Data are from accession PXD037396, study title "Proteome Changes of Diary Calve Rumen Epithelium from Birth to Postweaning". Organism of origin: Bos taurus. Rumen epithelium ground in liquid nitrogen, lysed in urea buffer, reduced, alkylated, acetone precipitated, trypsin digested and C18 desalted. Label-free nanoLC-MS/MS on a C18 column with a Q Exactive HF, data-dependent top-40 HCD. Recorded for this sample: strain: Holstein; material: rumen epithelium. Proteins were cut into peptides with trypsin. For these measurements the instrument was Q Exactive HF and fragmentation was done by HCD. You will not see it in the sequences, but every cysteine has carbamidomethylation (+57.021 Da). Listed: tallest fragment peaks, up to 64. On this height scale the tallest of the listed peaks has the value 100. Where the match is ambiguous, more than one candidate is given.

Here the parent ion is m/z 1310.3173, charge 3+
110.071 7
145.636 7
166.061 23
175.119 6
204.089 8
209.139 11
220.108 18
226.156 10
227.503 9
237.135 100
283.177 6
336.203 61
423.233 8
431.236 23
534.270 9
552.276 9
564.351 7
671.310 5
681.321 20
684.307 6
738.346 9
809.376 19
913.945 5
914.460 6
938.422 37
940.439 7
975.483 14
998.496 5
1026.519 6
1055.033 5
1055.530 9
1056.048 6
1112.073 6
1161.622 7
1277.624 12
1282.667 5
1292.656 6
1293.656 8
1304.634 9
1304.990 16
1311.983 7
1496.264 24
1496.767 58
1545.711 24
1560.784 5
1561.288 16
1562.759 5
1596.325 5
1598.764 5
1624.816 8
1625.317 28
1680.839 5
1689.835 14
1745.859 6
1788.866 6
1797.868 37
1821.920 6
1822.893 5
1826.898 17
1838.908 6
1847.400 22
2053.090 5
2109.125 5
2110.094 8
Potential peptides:
  VHVSEEGAEPEAMLEVLGPKPALPAGTEDTAKEDAANR (90%)
PTMs: none; Molecular formula: C167H270N46O61S; Error: +3.6 ppm; Intensity explained: 66%; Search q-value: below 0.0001; Organism: Bos taurus; Order not shown by the fragments: V1-H2, P10-L17, P19-K20, P21-L23, P24-D29, T30-D34, A35-N37
Peak identities: 237.135: b2; 336.203: b3; 1496.767: y29++ isotope; 938.422: b9; 1625.317: y32++ isotope; 1496.264: y29++; 1545.711: y15; 431.236: y4; 681.321: b6; 809.376: b8; 1826.898: y18; 1561.288: y30++ isotope; 975.483: y9; 209.139: a2; 226.156: internal PK; 534.270: b5-H2O; 1055.530: y21++ isotope; 552.276: b5; 1304.634: parent-NH3+++; 738.346: b7; 423.233: b4; 1624.816: y32++; 110.071: Imm-H; 1788.866: y35-NH3++; 175.119: y1; 283.177: internal GPK; 1026.519: y20++; 1055.033: y21++; 913.945: y18++; 1680.839: y33-NH3++; 1596.325: y31++; 1560.784: y30++; 671.310: internal PEAMLE